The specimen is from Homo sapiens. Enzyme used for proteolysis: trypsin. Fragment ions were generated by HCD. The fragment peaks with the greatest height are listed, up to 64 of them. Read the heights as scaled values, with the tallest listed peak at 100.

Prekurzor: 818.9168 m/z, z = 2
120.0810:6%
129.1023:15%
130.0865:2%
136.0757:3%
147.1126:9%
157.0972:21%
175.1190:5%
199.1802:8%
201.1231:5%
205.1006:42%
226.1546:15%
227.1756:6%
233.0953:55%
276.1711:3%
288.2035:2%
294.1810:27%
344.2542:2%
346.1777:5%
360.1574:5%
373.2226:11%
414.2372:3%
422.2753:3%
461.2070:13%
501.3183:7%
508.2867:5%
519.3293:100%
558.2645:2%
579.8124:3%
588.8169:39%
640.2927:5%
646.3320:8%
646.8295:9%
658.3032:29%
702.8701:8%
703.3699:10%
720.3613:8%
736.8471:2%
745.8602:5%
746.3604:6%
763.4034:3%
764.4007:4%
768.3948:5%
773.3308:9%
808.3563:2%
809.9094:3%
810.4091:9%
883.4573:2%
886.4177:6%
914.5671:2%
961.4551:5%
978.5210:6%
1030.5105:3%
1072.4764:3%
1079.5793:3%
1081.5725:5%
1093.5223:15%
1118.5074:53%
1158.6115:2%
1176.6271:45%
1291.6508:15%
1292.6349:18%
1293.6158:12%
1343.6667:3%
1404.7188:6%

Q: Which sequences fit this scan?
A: TMIDPTSKEDPKFK (0.99)

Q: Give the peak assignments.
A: y1 = 147.11, y2 = 294.18, y3 = 422.28, y4 = 519.33, y6 = 763.40, y8 = 978.52, y9 = 1079.58, y10 = 1176.63, y10 2+ = 588.82, y11 = 1291.65, y11 2+ = 646.33, y12 = 1404.72, y12 2+ = 702.87, y13 2+ = 768.39, b2 = 233.10, b3 = 346.18, b4 = 461.21, b5 = 558.26, b10 = 1118.51, b12 = 1343.67, b13 2+ = 745.86, y1-H2O = 129.10, y1-NH3 = 130.09, y2-H2O = 276.17, y4-H2O = 501.32, y6-NH3 = 746.36, y10-H2O = 1158.61, y10-H2O 2+ = 579.81, b13-H2O 2+ = 736.85, a2 = 205.10, precursor-H2O 2+ = 809.91, precursor-NH3 2+ = 810.41, int(PK) = 226.15, int(MID) = 360.16, int(PKF) = 373.22, int(PTSK) = 414.24, int(PTSKED) = 658.30, imm. F = 120.08, y11 2+ 13C = 646.83, y12 2+ 13C = 703.37